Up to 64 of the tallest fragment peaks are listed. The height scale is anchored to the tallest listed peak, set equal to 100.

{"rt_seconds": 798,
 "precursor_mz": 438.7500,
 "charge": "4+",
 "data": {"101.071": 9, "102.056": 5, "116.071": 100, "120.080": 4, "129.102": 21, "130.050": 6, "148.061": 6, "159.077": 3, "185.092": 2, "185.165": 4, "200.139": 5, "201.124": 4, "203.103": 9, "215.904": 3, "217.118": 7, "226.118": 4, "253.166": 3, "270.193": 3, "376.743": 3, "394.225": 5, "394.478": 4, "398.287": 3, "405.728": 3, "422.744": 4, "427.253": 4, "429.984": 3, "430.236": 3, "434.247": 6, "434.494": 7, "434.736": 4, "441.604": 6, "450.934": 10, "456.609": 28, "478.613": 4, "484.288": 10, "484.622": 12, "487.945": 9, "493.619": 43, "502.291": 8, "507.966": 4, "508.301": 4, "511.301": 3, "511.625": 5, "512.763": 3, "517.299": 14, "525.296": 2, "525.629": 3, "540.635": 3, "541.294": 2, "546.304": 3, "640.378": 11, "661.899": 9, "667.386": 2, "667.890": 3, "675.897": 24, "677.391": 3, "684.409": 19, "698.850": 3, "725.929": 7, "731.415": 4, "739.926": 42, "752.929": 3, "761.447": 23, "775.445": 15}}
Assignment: LRKPEKERIEAQASP
Certainty: confident, 99%
Chemical formula: C75H130N24O24; Theoretical neutral mass: 1750.9690 Da; Matched intensity: 56%; Precursor neutral mass: 1750.971 Da; Order not fixed by the main ion series: L1-R2, P4-K6, E7-E10
Peaks accounted for:
ion	m/z
y1	116.071
y2	203.103
b2	270.193
b3	398.287
b6^2	376.743
b10^2	640.378
b10^3	427.253
b11^2	675.897
b11^3	450.934
b12^2	739.926
b12^3	493.619
b13^2	775.445
b13^3	517.299
b14^3	546.304
y2-H2O	185.092
b2-NH3	253.166
b11-NH3^2	667.386
b12-NH3^2	731.415
precursor-H2O^4	434.247
precursor-NH3^4	434.494
int AS	159.077
int RKPE	511.301
immonium Q	101.071
immonium E	102.056
b11-NH3^2 M+1	667.890

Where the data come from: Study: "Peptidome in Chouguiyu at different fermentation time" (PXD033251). Species: Siniperca chuatsi. Recorded for this sample: material: fermented fish (Chouguiyu); treatment: spontaneous fermentation; time: 8 days fermentation; extract: peptide extract (0.01 M HCl, ethanol deproteinised). The analysis was done without digesting the sample with a protease. MS2 spectra: HCD, acquired on Q Exactive HF.